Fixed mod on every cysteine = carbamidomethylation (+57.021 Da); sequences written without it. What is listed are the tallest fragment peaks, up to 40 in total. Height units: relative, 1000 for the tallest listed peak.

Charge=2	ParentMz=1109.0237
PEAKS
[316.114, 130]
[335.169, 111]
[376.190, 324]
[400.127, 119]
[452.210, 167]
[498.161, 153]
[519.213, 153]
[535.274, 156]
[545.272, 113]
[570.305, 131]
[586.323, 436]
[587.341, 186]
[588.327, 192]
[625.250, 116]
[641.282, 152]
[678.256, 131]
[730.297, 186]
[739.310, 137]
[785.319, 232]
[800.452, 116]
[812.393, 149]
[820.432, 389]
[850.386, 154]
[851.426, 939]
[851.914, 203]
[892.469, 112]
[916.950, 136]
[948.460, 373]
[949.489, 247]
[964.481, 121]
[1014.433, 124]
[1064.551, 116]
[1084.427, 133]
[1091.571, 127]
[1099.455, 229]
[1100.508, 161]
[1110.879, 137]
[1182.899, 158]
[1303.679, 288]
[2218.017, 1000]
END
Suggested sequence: EGEAEPTAEQNLGASFPLGGSR
Assignment confidence: highly likely, 90%
Modified residues: none
Elemental formula: C93H145N27O36
Mass error: -0.8 ppm
Intensity explained: 35%
From protein: Spermatogenesis associated 31 subfamily D, member 1D (Spata31d1d, E9Q5W2)
Position in protein: 352-373
Order not fixed by the main ion series: E1-E3, A4-E5, P6-A8, Q10-A14, S15-F16, P17-L18, G19-R22
Peak annotations:
316.114: b3
376.190: y4
586.323: y6
641.282: PTAEQN internal
785.319: b8
820.432: y8
851.426: y17 2+
1100.508: p-NH3 2+
1303.679: y13

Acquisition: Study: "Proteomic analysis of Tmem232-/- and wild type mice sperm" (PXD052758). Biological source: Mus musculus. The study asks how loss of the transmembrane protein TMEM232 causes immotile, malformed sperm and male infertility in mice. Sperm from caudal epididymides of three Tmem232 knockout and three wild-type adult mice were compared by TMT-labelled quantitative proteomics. Sample conditions: material: sperm from caudal epididymis; time: 8 weeks old; multiplexed genotypes: Tmem232 knockout and wild type. The proteins had been digested by trypsin. Analysis was carried out on timsTOF Pro. Fragment peaks have been charge-reduced to 1+ wherever their charge could be determined.